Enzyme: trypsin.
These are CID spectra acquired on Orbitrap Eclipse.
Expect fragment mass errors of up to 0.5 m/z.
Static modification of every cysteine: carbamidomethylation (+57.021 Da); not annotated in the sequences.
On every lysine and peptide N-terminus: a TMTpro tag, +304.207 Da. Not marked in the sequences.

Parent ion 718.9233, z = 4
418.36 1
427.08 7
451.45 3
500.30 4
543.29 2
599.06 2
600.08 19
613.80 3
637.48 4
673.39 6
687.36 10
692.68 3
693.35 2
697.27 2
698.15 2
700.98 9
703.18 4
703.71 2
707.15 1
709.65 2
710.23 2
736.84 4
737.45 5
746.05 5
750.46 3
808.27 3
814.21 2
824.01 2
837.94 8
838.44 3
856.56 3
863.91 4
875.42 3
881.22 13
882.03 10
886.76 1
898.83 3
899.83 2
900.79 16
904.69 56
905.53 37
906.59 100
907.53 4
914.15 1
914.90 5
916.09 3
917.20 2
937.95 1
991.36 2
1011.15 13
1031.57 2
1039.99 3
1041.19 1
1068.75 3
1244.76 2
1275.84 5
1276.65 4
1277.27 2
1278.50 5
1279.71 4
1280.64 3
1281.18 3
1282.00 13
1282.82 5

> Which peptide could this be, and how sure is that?
1) KDFINFVSDKEWK (prob. 0.99)

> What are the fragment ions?
451.45: y1
600.08: y4 2+
637.48: y2
687.36: b6 2+
700.98: y6 2+
709.65: a1
737.45: b1
750.46: y7 2+
824.01: y8 2+
837.94: b9 2+
881.22: y9 2+
1011.15: y11 2+
1068.75: y12 2+